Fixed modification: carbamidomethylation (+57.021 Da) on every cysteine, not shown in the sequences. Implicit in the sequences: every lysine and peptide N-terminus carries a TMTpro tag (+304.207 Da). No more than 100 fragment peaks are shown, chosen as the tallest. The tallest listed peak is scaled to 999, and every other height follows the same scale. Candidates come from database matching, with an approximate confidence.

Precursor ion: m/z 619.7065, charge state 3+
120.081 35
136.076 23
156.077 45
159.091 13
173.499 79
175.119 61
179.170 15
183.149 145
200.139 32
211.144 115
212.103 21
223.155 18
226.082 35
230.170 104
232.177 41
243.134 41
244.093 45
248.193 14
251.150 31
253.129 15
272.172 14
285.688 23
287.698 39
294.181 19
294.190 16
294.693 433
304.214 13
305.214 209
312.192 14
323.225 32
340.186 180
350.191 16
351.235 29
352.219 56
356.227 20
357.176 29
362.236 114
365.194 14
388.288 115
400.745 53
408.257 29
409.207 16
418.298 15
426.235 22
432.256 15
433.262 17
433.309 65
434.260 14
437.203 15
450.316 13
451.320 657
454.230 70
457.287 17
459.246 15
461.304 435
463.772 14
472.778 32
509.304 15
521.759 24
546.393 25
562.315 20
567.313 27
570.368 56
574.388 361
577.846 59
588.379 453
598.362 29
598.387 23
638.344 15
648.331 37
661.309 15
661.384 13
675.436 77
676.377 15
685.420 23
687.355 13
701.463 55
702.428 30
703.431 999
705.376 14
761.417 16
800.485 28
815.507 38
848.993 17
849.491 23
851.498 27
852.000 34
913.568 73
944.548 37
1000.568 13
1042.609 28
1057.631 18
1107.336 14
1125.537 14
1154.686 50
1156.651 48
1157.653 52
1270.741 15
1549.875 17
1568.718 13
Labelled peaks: 451.320 is y1; 588.379 is y2; 294.693 is y2²⁺; 701.463 is y3; 351.235 is y3²⁺; 815.507 is y4; 408.257 is y4²⁺; 944.548 is y5; 472.778 is y5²⁺; 1057.631 is y6; 1154.686 is y7; 577.846 is y7²⁺; 362.236 is b1; 461.304 is b2; 574.388 is b3; 703.431 is b4; 800.485 is b5; 913.568 is b6; 1042.609 is b7; 1156.651 is b8; 570.368 is y2-H2O; 463.772 is y5-H2O²⁺; 685.420 is b4-H2O; 433.309 is a2; 546.393 is a3; 675.436 is a4; 183.149 is internal-PL-CO; 211.144 is internal-PL; 223.155 is internal-LH-CO; 226.082 is internal-EN-H2O; 243.134 is internal-LE; 244.093 is internal-EN; 251.150 is internal-LH; 340.186 is internal-LEP; 357.176 is internal-LEN; 365.194 is internal-NLH; 454.230 is internal-PLEN; 567.313 is internal-PLENL; 305.214 is tag ion; 1157.653 is b8 13C
Peptide matches:
#1 GVLEPLENLHK	firm
PTMs: only the fixed ones
Elemental formula: C72[13C]14H143N17[15N]4O23
Explained intensity: 77%
Cleavages seen: 10 of 10
From protein: Protein TANC2 (Tanc2, F1LTE0)
Protein positions: 518-528

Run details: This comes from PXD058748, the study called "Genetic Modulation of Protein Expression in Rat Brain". Origin (species): Rattus norvegicus. Sample details: material: whole brain. Cleaved with trypsin. Measured on Orbitrap Fusion (HCD).